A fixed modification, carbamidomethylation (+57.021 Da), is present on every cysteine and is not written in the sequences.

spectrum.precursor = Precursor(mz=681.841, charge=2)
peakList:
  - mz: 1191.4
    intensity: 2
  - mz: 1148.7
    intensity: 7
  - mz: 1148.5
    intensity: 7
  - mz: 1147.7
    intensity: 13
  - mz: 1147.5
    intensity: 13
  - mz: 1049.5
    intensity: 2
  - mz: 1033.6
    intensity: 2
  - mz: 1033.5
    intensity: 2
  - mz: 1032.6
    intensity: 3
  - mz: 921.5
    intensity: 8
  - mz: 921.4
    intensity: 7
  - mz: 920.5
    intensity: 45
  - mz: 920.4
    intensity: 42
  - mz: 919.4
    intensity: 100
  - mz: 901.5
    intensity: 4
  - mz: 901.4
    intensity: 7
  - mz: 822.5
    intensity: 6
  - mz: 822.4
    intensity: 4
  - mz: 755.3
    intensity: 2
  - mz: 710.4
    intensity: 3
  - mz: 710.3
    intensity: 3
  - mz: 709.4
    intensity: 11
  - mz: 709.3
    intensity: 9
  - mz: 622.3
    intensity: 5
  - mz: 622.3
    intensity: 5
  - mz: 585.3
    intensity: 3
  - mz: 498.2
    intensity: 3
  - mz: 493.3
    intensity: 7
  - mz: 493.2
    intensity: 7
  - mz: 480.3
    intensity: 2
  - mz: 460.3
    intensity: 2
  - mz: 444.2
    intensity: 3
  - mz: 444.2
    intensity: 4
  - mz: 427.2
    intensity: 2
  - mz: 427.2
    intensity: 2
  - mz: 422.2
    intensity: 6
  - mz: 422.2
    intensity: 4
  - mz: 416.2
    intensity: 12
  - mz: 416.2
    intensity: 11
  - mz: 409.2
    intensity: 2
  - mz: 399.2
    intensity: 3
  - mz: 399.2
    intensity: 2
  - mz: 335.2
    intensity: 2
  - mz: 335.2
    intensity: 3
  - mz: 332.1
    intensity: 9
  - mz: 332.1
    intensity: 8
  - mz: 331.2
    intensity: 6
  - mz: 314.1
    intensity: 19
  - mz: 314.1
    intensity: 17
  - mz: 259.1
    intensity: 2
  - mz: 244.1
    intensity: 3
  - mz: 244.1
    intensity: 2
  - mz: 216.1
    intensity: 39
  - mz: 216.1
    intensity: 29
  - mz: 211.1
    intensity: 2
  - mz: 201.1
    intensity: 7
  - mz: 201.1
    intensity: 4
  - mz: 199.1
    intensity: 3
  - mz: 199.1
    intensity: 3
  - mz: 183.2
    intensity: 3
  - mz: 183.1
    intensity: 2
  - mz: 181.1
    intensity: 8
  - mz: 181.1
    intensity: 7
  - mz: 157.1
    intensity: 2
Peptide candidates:
1) SQDIPLSEASSTK | secure, 99%
Monoisotopic mass: 1361.6674 Da
Matched intensity: 53%
Bonds covered: 9 of 12
From protein: Dual oxidase maturation factor 1 (DUOXA1, Q1HG43)
Species: Homo sapiens
Order not fixed by the main ion series: S1-Q2, S11-K13
Annotation:
335.2	y3
422.2	y4
493.3	y5
622.3	y6
709.4	y7
822.5	y8
919.4	y9
460.3	y9^2
1032.6	y10
1147.7	y11
216.1	b2
331.2	b3
444.2	b4
901.4	y9-H2O
199.1	b2-NH3
314.1	b3-NH3
427.2	b4-NH3
416.2	a4
710.3	y7+i
920.4	y9+i
1033.5	y10+i
1148.5	y11+i

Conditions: Organism: Homo sapiens. Sample conditions: material: bronchoalveolar lavage fluid; extract: large extracellular vesicles; clinical group: lung cancer. The protease here was trypsin. Source instrument: Orbitrap Fusion Lumos. The fragment scans are low resolution (about ±0.5 m/z).